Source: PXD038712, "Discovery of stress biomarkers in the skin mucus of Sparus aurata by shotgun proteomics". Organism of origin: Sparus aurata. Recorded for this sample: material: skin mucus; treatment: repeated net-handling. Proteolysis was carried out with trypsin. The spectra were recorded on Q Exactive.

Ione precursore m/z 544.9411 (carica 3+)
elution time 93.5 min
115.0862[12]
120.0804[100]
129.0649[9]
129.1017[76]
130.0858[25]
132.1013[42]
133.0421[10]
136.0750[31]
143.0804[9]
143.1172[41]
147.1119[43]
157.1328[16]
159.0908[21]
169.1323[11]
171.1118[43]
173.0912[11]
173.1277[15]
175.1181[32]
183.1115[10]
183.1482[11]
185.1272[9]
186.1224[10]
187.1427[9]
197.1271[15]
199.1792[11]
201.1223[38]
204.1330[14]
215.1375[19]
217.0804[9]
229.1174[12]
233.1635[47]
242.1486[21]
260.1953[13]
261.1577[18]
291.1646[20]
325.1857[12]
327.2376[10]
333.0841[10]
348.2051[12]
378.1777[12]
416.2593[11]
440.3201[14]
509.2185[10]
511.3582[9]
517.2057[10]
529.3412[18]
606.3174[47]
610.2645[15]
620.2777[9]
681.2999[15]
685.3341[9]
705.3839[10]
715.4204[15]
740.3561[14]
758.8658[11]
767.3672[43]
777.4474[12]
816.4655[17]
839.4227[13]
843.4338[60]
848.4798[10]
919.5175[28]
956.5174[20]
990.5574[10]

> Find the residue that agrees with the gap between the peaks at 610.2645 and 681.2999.
The distance between the peaks is 71.0354, which fits the residue mass of alanine (A), 71.0371.

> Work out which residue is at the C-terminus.
That is lysine (K).

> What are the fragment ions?
129.10: y1-18 | 130.09: y1-17 | 133.04: imm. C(cam) | 147.11: y1 | 169.13: a2 | 197.13: b2 | 201.12: y2-17 | 378.18: y3 | 509.22: y4 | 610.26: y5 | 681.30: y6 | 767.37: y13^2 | 839.42: b7

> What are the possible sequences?
VPDRLEELATMC[Carbamidomethyl]AK
Confidence: 0.99

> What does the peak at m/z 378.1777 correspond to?
That's y3 at m/z 378.1777, in other words the last 3 residues (CAK), charge 1+.

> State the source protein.
O-phosphoseryl-tRNA(Sec) selenium transferase (SEPSECS, A0A671YWV1), residues 231 to 244.

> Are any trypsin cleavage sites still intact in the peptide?
n = 1; after R4.